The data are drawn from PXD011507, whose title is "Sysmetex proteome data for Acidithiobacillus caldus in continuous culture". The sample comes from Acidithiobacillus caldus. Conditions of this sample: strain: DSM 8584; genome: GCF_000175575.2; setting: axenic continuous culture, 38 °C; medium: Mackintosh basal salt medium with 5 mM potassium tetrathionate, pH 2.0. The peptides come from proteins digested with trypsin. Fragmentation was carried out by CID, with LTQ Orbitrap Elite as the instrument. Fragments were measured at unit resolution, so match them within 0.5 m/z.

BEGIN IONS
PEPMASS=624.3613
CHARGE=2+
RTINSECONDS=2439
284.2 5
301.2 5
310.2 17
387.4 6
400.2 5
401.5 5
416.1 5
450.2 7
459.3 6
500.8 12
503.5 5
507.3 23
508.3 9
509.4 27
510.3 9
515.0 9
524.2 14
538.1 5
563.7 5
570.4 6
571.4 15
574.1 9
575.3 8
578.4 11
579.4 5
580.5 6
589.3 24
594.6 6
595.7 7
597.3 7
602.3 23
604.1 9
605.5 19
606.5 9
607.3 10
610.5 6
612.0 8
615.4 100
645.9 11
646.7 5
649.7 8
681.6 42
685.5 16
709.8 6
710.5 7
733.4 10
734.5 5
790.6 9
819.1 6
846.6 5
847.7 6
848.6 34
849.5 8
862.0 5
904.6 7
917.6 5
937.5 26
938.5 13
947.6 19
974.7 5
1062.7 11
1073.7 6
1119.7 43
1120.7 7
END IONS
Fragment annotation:
387.4 y3+
571.4 y5+
685.5 y6+
848.6 y7+
947.6 y8+
1062.7 y9+
1119.7 y10+
301.2 b3+
400.2 b4+
974.7 b9+
1073.7 b10+
284.2 b3-NH3+
615.4 p-H2O++
849.5 y7+ M+1
1120.7 y10+ M+1
Putative IDs: {"KGDVYNALIVR": 0.99}
Formula: C56H94N16O16 | Monoisotopic mass: 1246.7034 Da | Precursor error: +3.7 ppm | Share of listed intensity explained: 36% | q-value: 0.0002 | From protein: Large ribosomal subunit protein uL14 (rplN, A0A1E7YQQ5) | Organism: Acidithiobacillus caldus | Residues whose order the peaks leave open: A7-L8